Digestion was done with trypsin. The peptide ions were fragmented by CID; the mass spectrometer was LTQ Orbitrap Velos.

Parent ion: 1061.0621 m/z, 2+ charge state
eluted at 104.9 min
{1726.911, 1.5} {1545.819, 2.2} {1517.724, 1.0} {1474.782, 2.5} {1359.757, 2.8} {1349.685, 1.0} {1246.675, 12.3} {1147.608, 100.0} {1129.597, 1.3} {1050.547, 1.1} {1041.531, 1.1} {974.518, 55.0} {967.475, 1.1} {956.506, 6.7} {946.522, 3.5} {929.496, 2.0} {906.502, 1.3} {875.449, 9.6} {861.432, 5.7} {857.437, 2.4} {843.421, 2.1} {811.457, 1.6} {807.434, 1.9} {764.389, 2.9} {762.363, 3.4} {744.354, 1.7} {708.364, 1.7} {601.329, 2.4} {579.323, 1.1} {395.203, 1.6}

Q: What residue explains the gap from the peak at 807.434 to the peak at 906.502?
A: Here the gap is 99.068, a match for valine (V) with its residue mass of 99.068.

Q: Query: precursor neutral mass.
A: (m/z − 1.00728) × 2 = 2120.110 Da.

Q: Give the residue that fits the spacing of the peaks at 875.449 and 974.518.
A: The spacing comes out at 99.069. That corresponds to valine (V), residue mass 99.068.

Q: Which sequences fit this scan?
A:
1) LGLYEADLVPGSVVEALYGR | 99%

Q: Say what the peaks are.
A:
395.203  y3
579.323  y5
708.364  y6
807.434  y7
906.502  y8
1050.547  y10
1147.608  y11
1246.675  y12
1359.757  y13
1474.782  y14
1545.819  y15
762.363  b7
875.449  b8
974.518  b9
1726.911  b17
1129.597  y11-18
744.354  b7-18
857.437  b8-18
956.506  b9-18
946.522  a9